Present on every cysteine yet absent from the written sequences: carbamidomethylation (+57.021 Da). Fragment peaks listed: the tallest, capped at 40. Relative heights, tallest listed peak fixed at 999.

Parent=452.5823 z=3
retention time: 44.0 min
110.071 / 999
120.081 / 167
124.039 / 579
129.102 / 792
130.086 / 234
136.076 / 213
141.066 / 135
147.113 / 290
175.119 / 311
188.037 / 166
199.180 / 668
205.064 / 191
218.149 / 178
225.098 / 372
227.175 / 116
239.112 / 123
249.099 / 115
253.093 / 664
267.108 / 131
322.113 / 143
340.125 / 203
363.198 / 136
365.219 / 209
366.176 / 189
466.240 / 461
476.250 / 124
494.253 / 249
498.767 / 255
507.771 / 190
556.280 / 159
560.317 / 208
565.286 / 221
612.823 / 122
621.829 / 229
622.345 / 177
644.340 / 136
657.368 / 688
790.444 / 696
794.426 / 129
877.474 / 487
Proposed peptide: LLDHSPAKEFAK
Probability: 99%
Modified residues: none | Elemental formula: C62H98N16O18 | Explained intensity: 68% | Backbone bonds with an ion: 9 of 11 | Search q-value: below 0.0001 | Taxon: Helicobacter cinaedi
Fragment matches:
110.071 / 999 imm. H
120.081 / 167 imm. F
124.039 / 579 unassigned
129.102 / 792 y(1)-H2O
130.086 / 234 y(1)-NH3
136.076 / 213 unassigned
141.066 / 135 unassigned
147.113 / 290 y(1)
175.119 / 311 unassigned
188.037 / 166 unassigned
199.180 / 668 a(2)
205.064 / 191 unassigned
218.149 / 178 y(2)
225.098 / 372 int. HS
227.175 / 116 b(2)
239.112 / 123 unassigned
249.099 / 115 unassigned
253.093 / 664 int. DH
267.108 / 131 unassigned
322.113 / 143 int. DHS-H2O
340.125 / 203 int. DHS
363.198 / 136 unassigned
365.219 / 209 y(3)
366.176 / 189 int. LDH
466.240 / 461 unassigned
476.250 / 124 y(4)-H2O
494.253 / 249 y(4)
498.767 / 255 y(9)-H2O 2+
507.771 / 190 y(9) 2+
556.280 / 159 y(10)-H2O 2+
560.317 / 208 unassigned
565.286 / 221 y(10) 2+
612.823 / 122 y(11)-H2O 2+
621.829 / 229 y(11) 2+
622.345 / 177 unassigned
644.340 / 136 int. PAKEFA
657.368 / 688 unassigned
790.444 / 696 y(7)
794.426 / 129 unassigned
877.474 / 487 y(8)

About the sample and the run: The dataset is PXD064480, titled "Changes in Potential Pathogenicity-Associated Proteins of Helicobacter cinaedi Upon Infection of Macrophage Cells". In terms of species, the sample is from Helicobacter cinaedi CCUG 18818 = ATCC BAA-847. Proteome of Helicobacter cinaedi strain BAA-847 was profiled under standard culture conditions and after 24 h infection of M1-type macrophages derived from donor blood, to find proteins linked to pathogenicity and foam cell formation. Conditions of this sample: strain: ATCC BAA-847. Digested with trypsin. The mass spectrometer used for acquisition was Q Exactive HF.